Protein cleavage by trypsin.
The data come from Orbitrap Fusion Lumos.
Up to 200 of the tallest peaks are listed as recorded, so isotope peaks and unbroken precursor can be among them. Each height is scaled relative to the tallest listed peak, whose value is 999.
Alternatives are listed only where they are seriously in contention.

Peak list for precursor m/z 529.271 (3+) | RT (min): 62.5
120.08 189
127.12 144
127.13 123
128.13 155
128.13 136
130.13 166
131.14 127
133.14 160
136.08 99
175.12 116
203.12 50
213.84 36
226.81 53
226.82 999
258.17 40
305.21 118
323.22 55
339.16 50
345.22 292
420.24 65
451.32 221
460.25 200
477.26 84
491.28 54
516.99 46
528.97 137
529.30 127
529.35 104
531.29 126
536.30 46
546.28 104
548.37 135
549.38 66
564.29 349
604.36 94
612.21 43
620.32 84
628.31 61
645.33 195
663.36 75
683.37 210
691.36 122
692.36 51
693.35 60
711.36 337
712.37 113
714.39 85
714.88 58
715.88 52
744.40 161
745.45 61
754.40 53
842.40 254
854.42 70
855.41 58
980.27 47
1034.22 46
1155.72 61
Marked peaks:
- 175.12: y(1)
- 345.22: y(3)
- 460.25: y(4)
- 531.29: y(5)
- 645.33: y(6)
- 744.40: y(7)
- 420.24: b(1)
- 477.26: b(2)
- 564.29: b(3)
- 711.36: b(4)
- 842.40: b(5)
- 628.31: y(6)-NH3
- 546.28: b(3)-H2O
- 693.35: b(4)-H2O
- 536.30: a(3)
- 683.37: a(4)
- 120.08: Imm-F
- 305.21: tag ion
- 127.12: tag reporter
- 127.13: tag reporter
- 128.13: tag reporter
- 128.13: tag reporter
- 130.13: tag reporter
- 131.14: tag reporter
- 133.14: tag reporter
- 712.37: b(4) 13C
Best hit: [TMTpro]-DGSFMVNAN[Deamidated]GLR (confident)
Molecular formula: C61[13C]7H109N17[15N]2O22S | Intensity explained: 55% | Source protein: Lipoprotein (Bd0415, Q6MQP5) | Position in protein: 300-311 | Species: Bdellovibrio bacteriovorus | Precursor neutral mass: 1584.791 Da | Residues whose order the peaks leave open: G10-L11